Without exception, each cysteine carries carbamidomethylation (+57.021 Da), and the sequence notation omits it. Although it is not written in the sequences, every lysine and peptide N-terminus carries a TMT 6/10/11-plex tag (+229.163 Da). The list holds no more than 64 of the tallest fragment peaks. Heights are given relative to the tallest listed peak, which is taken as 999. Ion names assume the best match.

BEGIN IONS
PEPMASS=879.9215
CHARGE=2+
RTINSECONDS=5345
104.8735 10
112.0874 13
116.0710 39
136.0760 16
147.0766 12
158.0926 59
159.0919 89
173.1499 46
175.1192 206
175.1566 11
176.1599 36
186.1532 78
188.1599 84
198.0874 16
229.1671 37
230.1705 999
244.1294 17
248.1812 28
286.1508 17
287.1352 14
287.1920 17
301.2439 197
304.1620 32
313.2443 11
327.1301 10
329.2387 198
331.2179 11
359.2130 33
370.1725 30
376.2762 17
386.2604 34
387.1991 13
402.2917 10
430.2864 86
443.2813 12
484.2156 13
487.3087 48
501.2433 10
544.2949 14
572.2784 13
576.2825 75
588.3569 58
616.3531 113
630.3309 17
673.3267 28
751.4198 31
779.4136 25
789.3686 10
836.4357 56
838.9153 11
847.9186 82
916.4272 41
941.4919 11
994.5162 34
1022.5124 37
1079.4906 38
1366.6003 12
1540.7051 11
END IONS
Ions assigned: immonium R-17 (112.09), immonium Y (136.08), y1-17 (158.09), immonium W (159.09), y1 (175.12), intact tag (230.17), y2-18 (286.15), y2-17 (287.14), a1 (301.24), y2 (304.16), b1 (329.24), y3-64 (387.20), a2 (402.29), b2 (430.29), b3 (487.31), y4-64 (501.24), y5-64 (572.28), a4 (588.36), b4 (616.35), y6-64 (673.33), a5 (751.42), b5 (779.41), b6 (836.44), precursor-64^2 (847.92), y8-64 (916.43), a7 (994.52), b7 (1022.51), y9-64 (1079.49), y12-64 (1366.60)
Proposed sequence: VTGEYGWTANM[+15.9949]ER
Estimated probability: 98%
Modifications: oxidation on M11
Elemental formula: C73[13C]4H116N19[15N]O25S
Calculated mass: 1757.8246 Da
Mass error: +2.2 ppm
Explained intensity: 77%
Backbone bonds with an ion: 9 of 12
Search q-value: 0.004
Peptide ends: one end was not made by the enzyme
Residues whose order the peaks leave open: T8-M11

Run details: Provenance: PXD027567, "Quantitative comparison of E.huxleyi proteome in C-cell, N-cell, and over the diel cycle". Material from Emiliania huxleyi was analysed. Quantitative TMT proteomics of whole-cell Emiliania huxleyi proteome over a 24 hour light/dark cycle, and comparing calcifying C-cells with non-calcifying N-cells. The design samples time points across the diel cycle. Digestion enzyme: trypsin. Mass spectrometer: Q Exactive HF. Fragmentation method: HCD.